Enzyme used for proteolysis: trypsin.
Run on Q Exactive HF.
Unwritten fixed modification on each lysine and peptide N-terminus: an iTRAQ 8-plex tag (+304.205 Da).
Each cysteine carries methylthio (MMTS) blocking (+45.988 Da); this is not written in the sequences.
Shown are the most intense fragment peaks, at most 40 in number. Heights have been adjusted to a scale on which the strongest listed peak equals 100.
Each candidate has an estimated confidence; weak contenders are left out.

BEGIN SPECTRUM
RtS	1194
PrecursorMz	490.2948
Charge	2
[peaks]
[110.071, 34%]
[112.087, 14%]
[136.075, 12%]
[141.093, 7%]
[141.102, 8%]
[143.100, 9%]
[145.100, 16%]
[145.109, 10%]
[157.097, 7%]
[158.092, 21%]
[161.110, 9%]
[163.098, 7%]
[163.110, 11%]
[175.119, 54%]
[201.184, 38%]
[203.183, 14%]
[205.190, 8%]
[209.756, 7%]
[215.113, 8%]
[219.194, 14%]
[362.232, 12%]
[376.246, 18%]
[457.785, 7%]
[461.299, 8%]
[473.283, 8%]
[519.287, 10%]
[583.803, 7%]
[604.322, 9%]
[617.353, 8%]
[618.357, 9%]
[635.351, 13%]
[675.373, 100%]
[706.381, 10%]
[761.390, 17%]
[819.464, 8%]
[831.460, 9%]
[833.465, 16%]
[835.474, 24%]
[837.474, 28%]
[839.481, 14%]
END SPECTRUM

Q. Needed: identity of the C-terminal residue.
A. That is arginine (R).

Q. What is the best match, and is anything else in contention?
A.
  GVSSLGR [very likely, 95%]

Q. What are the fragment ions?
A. y1 (175.119), y5 (519.287), y6 (618.357), b1 (362.232), b2 (461.299), y1-17 (158.092), y2-17 (215.113), b4-18 (617.353), immonium R-17 (112.087)